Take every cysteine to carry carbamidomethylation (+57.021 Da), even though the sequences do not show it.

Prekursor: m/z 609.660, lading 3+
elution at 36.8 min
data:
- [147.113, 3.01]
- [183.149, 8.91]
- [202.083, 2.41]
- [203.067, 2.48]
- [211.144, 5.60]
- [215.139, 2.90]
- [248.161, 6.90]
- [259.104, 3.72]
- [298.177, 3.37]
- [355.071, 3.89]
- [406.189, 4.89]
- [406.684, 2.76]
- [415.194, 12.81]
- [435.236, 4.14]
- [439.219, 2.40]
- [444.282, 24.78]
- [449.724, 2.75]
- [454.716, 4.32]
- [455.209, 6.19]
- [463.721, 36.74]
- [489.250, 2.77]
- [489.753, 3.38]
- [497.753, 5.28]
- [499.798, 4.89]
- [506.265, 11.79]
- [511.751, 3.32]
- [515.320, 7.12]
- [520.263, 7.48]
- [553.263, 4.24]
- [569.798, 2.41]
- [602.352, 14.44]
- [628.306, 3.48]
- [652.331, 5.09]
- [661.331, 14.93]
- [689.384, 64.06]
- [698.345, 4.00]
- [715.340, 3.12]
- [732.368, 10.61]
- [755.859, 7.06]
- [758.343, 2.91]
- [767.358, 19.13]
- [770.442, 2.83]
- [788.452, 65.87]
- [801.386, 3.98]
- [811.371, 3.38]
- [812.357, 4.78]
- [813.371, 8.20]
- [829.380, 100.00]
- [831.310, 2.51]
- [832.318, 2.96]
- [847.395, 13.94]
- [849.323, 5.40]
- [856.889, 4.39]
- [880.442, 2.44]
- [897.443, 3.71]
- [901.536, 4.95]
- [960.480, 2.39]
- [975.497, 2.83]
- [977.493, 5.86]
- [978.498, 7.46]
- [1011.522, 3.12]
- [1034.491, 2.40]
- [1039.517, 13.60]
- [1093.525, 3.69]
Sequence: ATSRPDSNPLVSSAPVTK
Certainty: 99%
Calculated mass: 1825.9534 Da
Intensity explained: 72%
Residues the ladder does not order: A1-D6, P15-V16
Explained peaks: 147.113 [y1+], 248.161 [y2+], 444.282 [y4+], 515.320 [y5+], 602.352 [y6+], 689.384 [y7+], 788.452 [y8+], 901.536 [y9+], 499.798 [y10++], 628.306 [b6+], 715.340 [b7+], 829.380 [b8+], 415.194 [b8++], 463.721 [b9++], 1039.517 [b10+], 520.263 [b10++], 569.798 [b11++], 770.442 [y8-H2O+], 811.371 [b8-H2O+], 812.357 [b8-NH3+], 406.189 [b8-H2O++], 406.684 [b8-NH3++], 454.716 [b9-H2O++], 455.209 [b9-NH3++], 511.751 [b10-NH3++], 732.368 [b15-NH3++], 801.386 [a8+], 1011.522 [a10+], 183.149 [int(PL-CO)], 203.067 [int(DS)], 211.144 [int(PL)], 298.177 [int(PVT)]
Further peaks fit a co-eluting peptide: GGSDDSSKDPIDVNYEK, charge 3, m/z 609.28; its peaks: 202.083 [b3+], 439.219 [y3+], 553.263 [y4+], 652.331 [y5+], 767.358 [y6+], 849.323 [b9+], 880.442 [y7+], 977.493 [y8+]

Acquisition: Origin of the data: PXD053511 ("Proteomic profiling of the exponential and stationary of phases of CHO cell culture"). The sample was sourced from Cricetulus griseus. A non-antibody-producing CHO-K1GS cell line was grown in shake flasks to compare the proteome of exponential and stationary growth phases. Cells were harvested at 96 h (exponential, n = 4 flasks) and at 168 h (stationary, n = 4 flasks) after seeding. Experimental condition: strain: CHO-K1GS (non-antibody producing); material: cell pellet; medium: CD FortiCHO with 4 mM L-glutamine; treatment: cycloheximide before harvest; dose: 100 µg/ml for 5 min; time: 96 h (exponential phase). enzyme=trypsin. Instrument: Orbitrap Eclipse, HCD.